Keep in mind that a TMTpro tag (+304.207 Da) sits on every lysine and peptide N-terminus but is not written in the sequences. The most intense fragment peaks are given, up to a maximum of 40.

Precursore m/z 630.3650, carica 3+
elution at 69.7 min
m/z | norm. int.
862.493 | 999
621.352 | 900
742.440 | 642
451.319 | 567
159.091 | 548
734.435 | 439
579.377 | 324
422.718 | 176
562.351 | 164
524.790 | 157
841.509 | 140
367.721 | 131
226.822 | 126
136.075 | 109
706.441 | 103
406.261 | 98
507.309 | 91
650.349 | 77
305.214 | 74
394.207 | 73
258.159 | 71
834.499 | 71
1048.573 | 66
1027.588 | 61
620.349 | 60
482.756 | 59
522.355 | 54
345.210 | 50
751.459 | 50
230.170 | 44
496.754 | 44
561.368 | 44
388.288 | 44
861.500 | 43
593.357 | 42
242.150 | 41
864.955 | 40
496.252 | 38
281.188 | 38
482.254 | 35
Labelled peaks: {"immonium Y": 136.08, "immonium W": 159.09, "int. IQ": 242.15, "intact tag": 305.21, "b1": 406.26, "y1": 451.32, "b2": 507.31, "y2-H2O": 561.37, "y2-NH3": 562.35, "y2": 579.38, "a3": 593.36, "b3": 621.35, "a4": 706.44, "b4": 734.44, "y3": 742.44, "a5": 834.50, "y4": 841.51, "b5": 862.49, "y5": 1027.59, "b6": 1048.57}
Call: TTNIQWVYQK
Probability: 0.99
Other possibilities: none
Molecular formula: C75[13C]14H139N17[15N]4O23 | Intensity explained: 80% | Protein match: Gliding-motility protein MglA (MglA, Q6MH29) | Residues: 26-35 | Organism: Bdellovibrio bacteriovorus | Precursor neutral mass: 1888.073 Da

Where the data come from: Origin (species): Bdellovibrio bacteriovorus HD100. Experimental condition: strain: HD100 and K-12 MG1655; material: cell pellet; genotype: wild type; medium: Ca/HEPES buffer. Cleavage enzyme: trypsin. What were the spectra measured on? Orbitrap Fusion Lumos.